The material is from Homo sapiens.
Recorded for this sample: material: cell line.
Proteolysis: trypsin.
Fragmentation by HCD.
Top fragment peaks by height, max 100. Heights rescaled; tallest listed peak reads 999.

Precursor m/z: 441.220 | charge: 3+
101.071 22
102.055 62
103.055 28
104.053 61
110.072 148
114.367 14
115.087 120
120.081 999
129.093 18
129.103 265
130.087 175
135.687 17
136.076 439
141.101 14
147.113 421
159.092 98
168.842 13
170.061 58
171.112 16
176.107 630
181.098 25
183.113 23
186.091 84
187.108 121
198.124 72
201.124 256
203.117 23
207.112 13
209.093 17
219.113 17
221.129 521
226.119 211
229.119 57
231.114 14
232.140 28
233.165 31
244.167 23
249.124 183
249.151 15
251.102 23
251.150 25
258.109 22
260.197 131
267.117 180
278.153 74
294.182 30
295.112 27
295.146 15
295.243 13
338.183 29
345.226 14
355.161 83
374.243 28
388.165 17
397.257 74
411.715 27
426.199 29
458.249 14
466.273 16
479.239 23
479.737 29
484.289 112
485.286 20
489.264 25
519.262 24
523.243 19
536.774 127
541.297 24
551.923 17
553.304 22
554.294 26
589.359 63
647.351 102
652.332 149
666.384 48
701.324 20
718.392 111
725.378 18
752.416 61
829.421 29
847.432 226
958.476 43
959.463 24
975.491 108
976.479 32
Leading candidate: FTPQEAYSHLK selected as M+1, probability 60%; FTPQ[Deamidated]EAYSHLK, probability 30%
From protein: Elongation factor-like GTPase 1 (EFL1, Q7Z2Z2)
Location: 157-167
Neutral mass: 1320.638 Da (M+1 peak)
Fragment matches (top candidate):
mz,ion
120.081,immonium F
221.129,a2
136.076,immonium Y
147.113,y1
129.103,y1-H2O
847.432,y7
226.119,internal PQ
249.124,b2
130.087,y1-NH3
110.072,immonium H
260.197,y2
536.774,y9++
484.289,y4
718.392,y6
975.491,y8
647.351,y5
355.161,internal PQE
397.257,y3
198.124,internal PQ-CO
102.055,immonium E
829.421,y7-H2O
426.199,internal PQEA
338.183,internal SHL
479.737,y8-NH3++
251.150,internal HL
251.102,internal YS
479.239,y8-H2O++
101.071,immonium Q
258.109,internal QE
388.165,internal YSH
466.273,y4-H2O
231.114,b2-H2O